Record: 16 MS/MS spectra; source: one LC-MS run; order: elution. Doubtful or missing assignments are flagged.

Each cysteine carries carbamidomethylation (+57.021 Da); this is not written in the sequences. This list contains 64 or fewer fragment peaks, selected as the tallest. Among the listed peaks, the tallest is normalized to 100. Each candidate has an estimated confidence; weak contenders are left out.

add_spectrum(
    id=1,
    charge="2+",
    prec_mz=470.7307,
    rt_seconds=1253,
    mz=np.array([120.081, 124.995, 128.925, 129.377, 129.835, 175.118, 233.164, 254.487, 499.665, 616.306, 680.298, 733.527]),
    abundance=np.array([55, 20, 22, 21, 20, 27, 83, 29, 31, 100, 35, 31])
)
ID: FLM(+15.99)ASNNK - about even
Fragment annotation: {"y6-CH4SO": 616.306, "a2": 233.164, "imm(F)": 120.081, "b6": 680.298}

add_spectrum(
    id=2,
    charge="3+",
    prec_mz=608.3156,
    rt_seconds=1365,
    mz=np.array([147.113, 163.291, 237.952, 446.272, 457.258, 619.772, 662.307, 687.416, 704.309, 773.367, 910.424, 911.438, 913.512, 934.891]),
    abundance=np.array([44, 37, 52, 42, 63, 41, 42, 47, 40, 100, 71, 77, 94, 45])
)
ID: QNRPYNHPELQGITR - highly likely
Molecular formula: C78H123N27O24; Precursor mass error: +0.8 ppm; Explained intensity: 53%; Protein match: DNA-directed RNA polymerase III subunit RPC9 (RPC17, P47076)
Fragment annotation: {"b6": 773.367, "y8": 913.512, "b7": 910.424, "y8^2": 457.258, "y6": 687.416, "y4": 446.272}

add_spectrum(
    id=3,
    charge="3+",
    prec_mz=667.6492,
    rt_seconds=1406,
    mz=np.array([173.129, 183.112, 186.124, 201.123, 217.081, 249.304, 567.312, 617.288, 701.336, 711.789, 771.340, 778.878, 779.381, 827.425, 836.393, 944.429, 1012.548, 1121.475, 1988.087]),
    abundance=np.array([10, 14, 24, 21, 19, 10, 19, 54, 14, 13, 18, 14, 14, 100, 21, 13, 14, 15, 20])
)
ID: LSEDGVTDGDGKPIPESER - highly likely
Molecular formula: C82H133N23O35; Precursor mass error: -3.8 ppm; Explained intensity: 74%; Protein match: Chromatin structure-remodeling complex protein RSC3 (RSC3, Q06639)
Fragment annotation: {"y7": 827.425, "y5": 617.288, "internal GK": 186.124, "y16^2": 836.393, "b2": 201.123, "internal SE": 217.081, "b2-H2O": 183.112, "y15^2+i": 779.381, "y15^2": 778.878, "y9": 1012.548, "y18^2": 944.429, "a2": 173.129}

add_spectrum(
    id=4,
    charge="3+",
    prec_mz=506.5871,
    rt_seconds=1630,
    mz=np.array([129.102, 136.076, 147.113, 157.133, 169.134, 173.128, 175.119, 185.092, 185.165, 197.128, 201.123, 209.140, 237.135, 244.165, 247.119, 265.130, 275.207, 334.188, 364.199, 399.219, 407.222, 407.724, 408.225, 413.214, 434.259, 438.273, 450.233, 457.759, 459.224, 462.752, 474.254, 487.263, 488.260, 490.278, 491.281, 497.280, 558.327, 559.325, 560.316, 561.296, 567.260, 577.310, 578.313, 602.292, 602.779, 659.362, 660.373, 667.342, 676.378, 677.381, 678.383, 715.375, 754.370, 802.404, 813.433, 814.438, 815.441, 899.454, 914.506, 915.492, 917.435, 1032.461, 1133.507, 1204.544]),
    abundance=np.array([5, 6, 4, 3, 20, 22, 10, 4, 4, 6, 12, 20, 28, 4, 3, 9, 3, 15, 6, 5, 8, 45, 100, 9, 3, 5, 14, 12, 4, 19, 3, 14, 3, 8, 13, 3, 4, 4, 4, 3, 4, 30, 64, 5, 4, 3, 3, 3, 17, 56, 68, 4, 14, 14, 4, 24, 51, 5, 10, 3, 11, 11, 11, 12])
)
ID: LSIATDYSNDYKK - highly likely
Molecular formula: C67H104N16O24; Precursor mass error: -1.0 ppm; Explained intensity: 15%; Protein match: Ceramide very long chain fatty acid hydroxylase SCS7 (SCS7, Q03529)
Fragment annotation: {"a2": 173.128, "y6": 754.370, "y10": 1204.544, "b2": 201.123, "y8": 1032.461, "y9": 1133.507, "y7": 917.435, "imm(Y)": 136.076, "y1-H2O": 129.102, "y3": 438.273, "y1": 147.113, "y10^2": 602.779, "y9^2": 567.260, "y7^2": 459.224, "y5": 667.342, "y2": 275.207}
Likely interfering peptide: LPSIDPNTR/2 at m/z 506.77, with y1 175.119, y4 487.263, y5 602.292, y6 715.375, y7 802.404, y8 899.454

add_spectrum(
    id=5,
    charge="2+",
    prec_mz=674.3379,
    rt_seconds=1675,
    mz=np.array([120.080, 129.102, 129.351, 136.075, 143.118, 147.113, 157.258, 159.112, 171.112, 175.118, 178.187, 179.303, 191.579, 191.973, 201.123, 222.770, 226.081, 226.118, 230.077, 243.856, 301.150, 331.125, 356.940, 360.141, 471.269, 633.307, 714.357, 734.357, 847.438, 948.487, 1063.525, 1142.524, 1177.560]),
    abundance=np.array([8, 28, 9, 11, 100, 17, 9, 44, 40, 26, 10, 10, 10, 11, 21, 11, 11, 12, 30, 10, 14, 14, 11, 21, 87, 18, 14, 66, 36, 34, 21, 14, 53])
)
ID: AVNDTITEEVEK - almost certain
Molecular formula: C56H94N14O24; Precursor mass error: +3.5 ppm; Explained intensity: 58%; Protein match: Ubiquitin carboxyl-terminal hydrolase 13 (UBP13, P38187)
Fragment annotation: {"a2": 143.118, "y6": 734.357, "y10": 1177.560, "b2": 171.112, "y7": 847.438, "y8": 948.487, "internal ND": 230.077, "y1-H2O": 129.102, "internal TEE": 360.141, "y9": 1063.525, "y5": 633.307, "y1": 147.113, "internal NDT": 331.125}

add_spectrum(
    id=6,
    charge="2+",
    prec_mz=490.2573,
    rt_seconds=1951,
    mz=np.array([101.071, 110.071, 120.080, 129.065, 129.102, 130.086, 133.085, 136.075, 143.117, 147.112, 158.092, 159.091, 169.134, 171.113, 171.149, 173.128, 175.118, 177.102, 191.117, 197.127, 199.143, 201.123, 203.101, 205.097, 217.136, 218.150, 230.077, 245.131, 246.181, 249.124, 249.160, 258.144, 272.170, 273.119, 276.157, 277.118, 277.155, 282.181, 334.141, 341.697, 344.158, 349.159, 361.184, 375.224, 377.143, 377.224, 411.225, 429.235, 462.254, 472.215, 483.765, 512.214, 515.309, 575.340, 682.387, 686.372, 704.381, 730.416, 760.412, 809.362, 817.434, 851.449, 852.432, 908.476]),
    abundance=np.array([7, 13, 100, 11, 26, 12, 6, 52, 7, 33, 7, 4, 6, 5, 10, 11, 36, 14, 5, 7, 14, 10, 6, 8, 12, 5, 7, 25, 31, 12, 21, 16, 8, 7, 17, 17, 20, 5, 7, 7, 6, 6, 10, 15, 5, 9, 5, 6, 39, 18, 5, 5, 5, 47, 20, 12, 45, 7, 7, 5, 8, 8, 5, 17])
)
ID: AGFEISVEK - almost certain
Molecular formula: C44H70N10O15; Precursor mass error: -2.2 ppm; Explained intensity: 52%; Protein match: Ataxin-10 homolog (CTR86, P25355)
Fragment annotation: {"imm(F)": 120.080, "y5": 575.340, "y6": 704.381, "y4": 462.254, "y1": 147.112, "y1-H2O": 129.102, "y2": 276.157, "y8": 908.476, "internal FE": 277.118, "y2-H2O": 258.144, "y3": 375.224, "internal GF-CO": 177.102, "y6-H2O": 686.372, "internal FE-CO": 249.124, "y1-NH3": 130.086, "internal IS-CO": 173.128, "b2": 129.065, "internal IS": 201.123, "y7": 851.449, "internal GF": 205.097, "a2": 101.071, "internal GFE": 334.141, "internal EISV": 429.235}

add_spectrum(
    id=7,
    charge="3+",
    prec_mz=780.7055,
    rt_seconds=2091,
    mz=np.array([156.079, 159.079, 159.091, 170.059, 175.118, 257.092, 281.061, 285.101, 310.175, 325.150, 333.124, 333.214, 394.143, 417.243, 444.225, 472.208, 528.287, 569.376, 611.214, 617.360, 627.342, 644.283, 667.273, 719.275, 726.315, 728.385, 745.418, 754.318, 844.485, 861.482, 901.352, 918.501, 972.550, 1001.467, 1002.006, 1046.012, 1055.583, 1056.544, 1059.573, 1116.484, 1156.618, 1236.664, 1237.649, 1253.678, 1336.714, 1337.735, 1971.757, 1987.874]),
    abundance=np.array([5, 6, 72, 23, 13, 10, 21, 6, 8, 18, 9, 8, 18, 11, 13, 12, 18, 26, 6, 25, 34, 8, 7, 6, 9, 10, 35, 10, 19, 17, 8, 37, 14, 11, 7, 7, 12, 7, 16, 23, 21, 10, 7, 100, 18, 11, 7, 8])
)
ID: WSGENTQHM(+15.99)PPSQVQSLLER - highly likely
Molecular formula: C99H154N30O34S; Precursor mass error: -0.8 ppm; Explained intensity: 49%; Protein match: Uncharacterized transporter YBR287W (YBR287W, P38355)
Fragment annotation: {"y11": 1253.678, "imm(W)": 159.091, "y6": 745.418, "y11^2": 627.342, "y5": 617.360, "y10": 1156.618, "y7": 844.485, "y12-CH4SO": 1336.714, "y9": 1059.573, "y8": 972.550, "y1": 175.118, "y3": 417.243, "y6-NH3": 728.385, "internal HM(+15.99)": 285.101}

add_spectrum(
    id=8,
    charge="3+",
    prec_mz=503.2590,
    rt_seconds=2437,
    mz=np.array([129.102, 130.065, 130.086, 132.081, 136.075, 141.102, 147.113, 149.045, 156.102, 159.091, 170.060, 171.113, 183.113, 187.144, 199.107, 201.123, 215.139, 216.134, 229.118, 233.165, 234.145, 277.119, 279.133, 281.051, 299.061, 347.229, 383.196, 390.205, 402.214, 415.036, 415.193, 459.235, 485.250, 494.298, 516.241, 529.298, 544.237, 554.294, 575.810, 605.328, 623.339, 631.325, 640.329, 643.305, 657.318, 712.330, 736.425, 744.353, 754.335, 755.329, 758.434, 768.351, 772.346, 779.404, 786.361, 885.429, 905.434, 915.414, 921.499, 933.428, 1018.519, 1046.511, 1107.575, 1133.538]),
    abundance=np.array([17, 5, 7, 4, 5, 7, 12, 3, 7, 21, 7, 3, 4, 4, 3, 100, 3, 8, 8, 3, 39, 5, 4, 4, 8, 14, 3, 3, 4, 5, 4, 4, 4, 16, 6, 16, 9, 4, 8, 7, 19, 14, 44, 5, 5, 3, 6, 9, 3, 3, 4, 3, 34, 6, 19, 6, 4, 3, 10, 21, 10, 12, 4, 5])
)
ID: DIEREEIEFLSK - almost certain
Molecular formula: C66H106N16O24; Precursor mass error: -0.9 ppm; Explained intensity: 61%; Protein match: T-complex protein 1 subunit delta (CCT4, P39078)
Fragment annotation: {"a2": 201.123, "y10^2": 640.329, "y2": 234.145, "b6": 772.346, "y5": 623.339, "y1-H2O": 129.102, "y4": 494.298, "y3": 347.229, "y10-H2O^2": 631.325, "y1": 147.113, "internal EREE": 544.237, "a6": 744.353, "y9^2": 575.810, "y2-H2O": 216.134, "b2": 229.118, "y1-NH3": 130.086, "y5-H2O": 605.328, "b7": 885.429, "y6": 736.425, "b5": 643.305, "internal EF": 277.119, "internal ERE": 415.193, "internal IEF": 390.205, "b6-H2O": 754.335}

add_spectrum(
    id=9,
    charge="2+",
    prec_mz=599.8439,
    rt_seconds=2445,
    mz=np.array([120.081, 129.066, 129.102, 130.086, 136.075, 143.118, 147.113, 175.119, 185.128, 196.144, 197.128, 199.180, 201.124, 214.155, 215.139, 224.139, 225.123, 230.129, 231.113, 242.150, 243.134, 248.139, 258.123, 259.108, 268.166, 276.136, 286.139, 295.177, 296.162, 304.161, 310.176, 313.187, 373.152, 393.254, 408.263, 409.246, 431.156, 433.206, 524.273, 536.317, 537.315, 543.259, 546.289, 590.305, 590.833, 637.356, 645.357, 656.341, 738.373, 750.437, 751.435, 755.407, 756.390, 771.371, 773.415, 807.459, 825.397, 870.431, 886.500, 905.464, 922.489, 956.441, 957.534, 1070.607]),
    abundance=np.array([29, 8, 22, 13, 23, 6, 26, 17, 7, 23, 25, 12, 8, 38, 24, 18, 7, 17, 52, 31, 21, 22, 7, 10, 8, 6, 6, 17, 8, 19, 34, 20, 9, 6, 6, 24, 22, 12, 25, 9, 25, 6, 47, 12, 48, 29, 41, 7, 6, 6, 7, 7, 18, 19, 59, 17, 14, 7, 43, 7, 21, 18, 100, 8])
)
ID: QLALQVLEER - almost certain
Molecular formula: C52H91N15O17; Precursor mass error: +1.3 ppm; Explained intensity: 51%; Protein match: Transmembrane protein 115 homolog (YOL107W, Q12239)
Fragment annotation: {"y8": 957.534, "y6": 773.415, "parent-H2O^2": 590.833, "y4": 546.289, "y7": 886.500, "y5": 645.357, "a2": 214.155, "b2": 242.150, "internal LE-CO": 215.139, "b4-NH3": 409.246, "internal LE": 243.134, "b3": 313.187, "y2": 304.161, "y6-NH3": 756.390, "b2-H2O": 224.139, "y1": 175.119, "b3-H2O": 295.177, "y3": 433.206, "b5-H2O": 536.317, "b3-NH3": 296.162, "b2-NH3": 225.123, "internal LA": 185.128, "y6-H2O": 755.407, "b4-H2O": 408.263}

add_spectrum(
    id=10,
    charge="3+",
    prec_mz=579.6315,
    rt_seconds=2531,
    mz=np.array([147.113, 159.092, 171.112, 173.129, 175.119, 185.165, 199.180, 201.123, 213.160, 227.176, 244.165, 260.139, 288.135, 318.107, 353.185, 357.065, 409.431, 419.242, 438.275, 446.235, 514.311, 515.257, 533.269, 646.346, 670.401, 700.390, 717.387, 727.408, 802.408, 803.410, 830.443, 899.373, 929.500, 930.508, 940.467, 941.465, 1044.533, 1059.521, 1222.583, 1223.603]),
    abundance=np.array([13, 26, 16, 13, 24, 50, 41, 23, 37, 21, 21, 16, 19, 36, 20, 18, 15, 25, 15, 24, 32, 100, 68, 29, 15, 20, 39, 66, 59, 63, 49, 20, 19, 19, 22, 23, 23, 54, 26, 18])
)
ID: FANGESSTILAISGVDR - highly likely
Molecular formula: C74H121N21O27; Precursor mass error: -0.8 ppm; Explained intensity: 23%; Protein match: Small ribosomal subunit protein mS29 (RSM23, Q01163)
Fragment annotation: {"y5-H2O": 515.257, "y5": 533.269, "y7": 717.387, "y6": 646.346, "y4": 446.235, "y1": 175.119}

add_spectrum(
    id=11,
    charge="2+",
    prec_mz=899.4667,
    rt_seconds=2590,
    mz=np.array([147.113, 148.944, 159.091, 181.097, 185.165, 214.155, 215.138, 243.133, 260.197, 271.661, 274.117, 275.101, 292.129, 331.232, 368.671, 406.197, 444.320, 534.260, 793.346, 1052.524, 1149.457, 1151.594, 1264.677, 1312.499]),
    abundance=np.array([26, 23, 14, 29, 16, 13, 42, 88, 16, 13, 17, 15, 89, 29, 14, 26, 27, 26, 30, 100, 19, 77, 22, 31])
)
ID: LEYQIVSNDEYIALK - almost certain
Molecular formula: C82H128N18O27; Precursor mass error: -0.4 ppm; Explained intensity: 71%; Protein match: Nuclear migration protein NUM1 (NUM1, Q00402)
Fragment annotation: {"y9": 1052.524, "internal YQ": 292.129, "b2": 243.133, "y10": 1151.594, "a2": 215.138, "y3": 331.232, "y4": 444.320, "b3": 406.197, "y1": 147.113, "b4": 534.260, "y11": 1264.677, "y2": 260.197}

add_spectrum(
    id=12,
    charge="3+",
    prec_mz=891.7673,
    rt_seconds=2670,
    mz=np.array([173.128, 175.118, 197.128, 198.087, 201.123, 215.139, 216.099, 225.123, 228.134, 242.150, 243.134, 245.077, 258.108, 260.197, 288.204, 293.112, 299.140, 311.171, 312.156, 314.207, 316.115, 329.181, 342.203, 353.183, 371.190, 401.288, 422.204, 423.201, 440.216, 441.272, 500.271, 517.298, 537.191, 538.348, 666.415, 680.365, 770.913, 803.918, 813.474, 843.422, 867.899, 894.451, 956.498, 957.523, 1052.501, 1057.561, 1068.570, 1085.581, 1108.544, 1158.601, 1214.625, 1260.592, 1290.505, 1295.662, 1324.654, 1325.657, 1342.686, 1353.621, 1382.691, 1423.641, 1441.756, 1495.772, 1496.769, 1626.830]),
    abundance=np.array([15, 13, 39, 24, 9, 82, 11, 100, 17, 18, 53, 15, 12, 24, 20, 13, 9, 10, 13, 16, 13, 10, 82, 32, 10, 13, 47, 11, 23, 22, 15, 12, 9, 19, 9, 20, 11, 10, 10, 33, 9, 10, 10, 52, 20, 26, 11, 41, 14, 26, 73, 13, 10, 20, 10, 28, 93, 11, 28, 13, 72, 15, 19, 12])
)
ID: ELQSLADEYELSHTTIYYQEIK - almost certain
Molecular formula: C120H181N27O42; Precursor mass error: -2.1 ppm; Explained intensity: 39%; Protein match: Alpha-1,3/1,6-mannosyltransferase ALG2 (ALG2, P43636)
Fragment annotation: {"b2-H2O": 225.123, "a2": 215.139, "b2": 243.134, "y6": 843.422, "b3-H2O": 353.183, "y11": 1382.691, "y8": 1057.561, "y9": 1158.601, "y2": 260.197, "b4-H2O": 440.216, "y10": 1295.662, "y5": 680.365, "y12+i": 1496.769, "y4-NH3": 500.271, "y12": 1495.772, "y18^2": 1108.544, "internal ADE": 316.115, "y4": 517.298, "b3": 371.190, "internal LQS-H2O": 311.171, "y14^2": 894.451, "y13-H2O^2": 803.918, "y7": 956.498, "internal LQS": 329.181}

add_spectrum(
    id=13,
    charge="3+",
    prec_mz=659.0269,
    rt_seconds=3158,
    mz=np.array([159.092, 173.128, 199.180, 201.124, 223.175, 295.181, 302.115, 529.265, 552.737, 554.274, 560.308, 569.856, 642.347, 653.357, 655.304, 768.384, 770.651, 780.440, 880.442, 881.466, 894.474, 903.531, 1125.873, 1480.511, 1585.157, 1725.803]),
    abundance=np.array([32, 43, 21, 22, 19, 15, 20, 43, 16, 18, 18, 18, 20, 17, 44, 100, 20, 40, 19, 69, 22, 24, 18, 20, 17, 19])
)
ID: SISKPPGIWQLLSETYR - highly likely
Molecular formula: C91H143N23O26; Precursor mass error: +0.7 ppm; Explained intensity: 45%; Protein match: Uncharacterized mitochondrial carrier YPR011C (YPR011C, Q12251)
Fragment annotation: {"y6": 768.384, "y7": 881.466, "y5": 655.304, "a2": 173.128, "imm(W)": 159.092, "b2": 201.124, "parent-NH3^3": 653.357}

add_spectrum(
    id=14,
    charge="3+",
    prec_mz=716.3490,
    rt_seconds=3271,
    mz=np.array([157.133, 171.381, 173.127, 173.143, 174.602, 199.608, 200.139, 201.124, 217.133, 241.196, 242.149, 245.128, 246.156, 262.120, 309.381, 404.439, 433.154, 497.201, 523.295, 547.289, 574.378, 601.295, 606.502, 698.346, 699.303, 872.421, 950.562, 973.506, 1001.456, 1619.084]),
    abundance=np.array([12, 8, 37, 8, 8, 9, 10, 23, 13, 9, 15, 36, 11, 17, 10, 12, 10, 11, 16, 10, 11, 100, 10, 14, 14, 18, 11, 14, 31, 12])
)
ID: FNPNSTTLASIEDSFTQFK - highly likely
Molecular formula: C96H143N23O33; Precursor mass error: +1.5 ppm; Explained intensity: 35%; Protein match: Protein TMA108 (TMA108, P40462)
Fragment annotation: {"y10^2": 601.295, "y8": 1001.456, "y7": 872.421, "b2": 262.120, "y4": 523.295}

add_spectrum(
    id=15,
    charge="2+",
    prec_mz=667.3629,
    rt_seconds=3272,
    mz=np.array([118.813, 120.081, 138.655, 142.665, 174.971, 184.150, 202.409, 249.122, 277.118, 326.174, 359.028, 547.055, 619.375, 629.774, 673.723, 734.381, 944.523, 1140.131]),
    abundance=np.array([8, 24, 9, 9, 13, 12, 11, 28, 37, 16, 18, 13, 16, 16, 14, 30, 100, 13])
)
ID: EFIPLDVMLTR - highly likely
Molecular formula: C61H100N14O17S; Precursor mass error: +0.1 ppm; Explained intensity: 60%; Protein match: ABC1 family protein MCP2 (MCP2, Q06567)
Fragment annotation: {"y8": 944.523, "b2": 277.118, "y6": 734.381, "a2": 249.122, "imm(F)": 120.081, "internal PLD": 326.174}

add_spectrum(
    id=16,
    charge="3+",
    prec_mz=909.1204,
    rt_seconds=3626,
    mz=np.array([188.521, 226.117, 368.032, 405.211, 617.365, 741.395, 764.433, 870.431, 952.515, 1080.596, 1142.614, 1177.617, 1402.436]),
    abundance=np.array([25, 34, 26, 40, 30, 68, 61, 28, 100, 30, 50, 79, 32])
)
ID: IPGLCTVLETFDSDPQSTFIVTER - highly likely
Molecular formula: C120H189N29O41S; Precursor mass error: +2.8 ppm; Explained intensity: 63%; Protein match: Cytoplasmic export protein 1 (CEX1, Q12453)
Fragment annotation: {"y8": 952.515, "y10": 1177.617, "b7": 741.395, "y6": 764.433, "y3": 405.211, "y5": 617.365}

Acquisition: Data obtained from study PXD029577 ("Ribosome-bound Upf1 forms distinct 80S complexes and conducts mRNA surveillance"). Species of origin: Saccharomyces cerevisiae. Recorded for this sample: method: Orbitrap Fusion Lumos, C-terminal FLAG tag dataset. Proteins were digested with trypsin.